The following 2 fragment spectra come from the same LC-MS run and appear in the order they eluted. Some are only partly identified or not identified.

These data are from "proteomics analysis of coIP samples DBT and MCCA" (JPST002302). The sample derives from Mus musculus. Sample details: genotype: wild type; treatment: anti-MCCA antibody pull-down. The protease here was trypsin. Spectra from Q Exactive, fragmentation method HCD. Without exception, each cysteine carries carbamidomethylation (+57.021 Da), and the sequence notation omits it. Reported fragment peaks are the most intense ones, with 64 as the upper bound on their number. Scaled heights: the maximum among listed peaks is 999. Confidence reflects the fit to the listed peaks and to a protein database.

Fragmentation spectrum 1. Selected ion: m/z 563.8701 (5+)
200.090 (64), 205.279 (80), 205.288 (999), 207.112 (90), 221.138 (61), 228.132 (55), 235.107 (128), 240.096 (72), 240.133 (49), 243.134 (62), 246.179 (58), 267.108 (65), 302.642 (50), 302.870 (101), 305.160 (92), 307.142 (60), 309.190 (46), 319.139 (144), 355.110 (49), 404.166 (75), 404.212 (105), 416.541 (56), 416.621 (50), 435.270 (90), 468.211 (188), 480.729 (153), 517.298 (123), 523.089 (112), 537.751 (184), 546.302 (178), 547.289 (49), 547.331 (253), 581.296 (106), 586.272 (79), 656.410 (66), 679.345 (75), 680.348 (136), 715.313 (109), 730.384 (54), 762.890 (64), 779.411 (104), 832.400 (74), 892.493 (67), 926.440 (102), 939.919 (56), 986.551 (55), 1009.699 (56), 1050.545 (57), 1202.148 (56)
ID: EHHLSEVQNM[+15.9949]ASEEKLEQVLSSM[+15.9949]K (90%)
Molecular formula: C116H191N33O44S2 | Mass error: -0.8 ppm
Peak assignments:
b2 267.108
b5++ 302.642
b3 404.166
y4-CH4SO 404.212
y4 468.211
b8++ 480.729
y5-CH4SO 517.298
b9++ 537.751
y5 581.296
b5-H2O 586.272
b6-H2O 715.313
b7 832.400
y9-CH4SO 986.551
y9 1050.545

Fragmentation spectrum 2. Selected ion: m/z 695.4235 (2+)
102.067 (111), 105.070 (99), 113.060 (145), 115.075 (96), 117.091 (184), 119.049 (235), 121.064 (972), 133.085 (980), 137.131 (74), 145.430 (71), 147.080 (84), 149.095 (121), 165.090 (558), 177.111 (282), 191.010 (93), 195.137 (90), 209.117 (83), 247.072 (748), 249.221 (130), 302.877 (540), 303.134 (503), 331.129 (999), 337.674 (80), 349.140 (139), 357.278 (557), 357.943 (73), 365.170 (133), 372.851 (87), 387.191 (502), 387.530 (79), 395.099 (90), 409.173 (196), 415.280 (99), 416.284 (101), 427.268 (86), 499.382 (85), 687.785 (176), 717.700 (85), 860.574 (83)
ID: no peptide assigned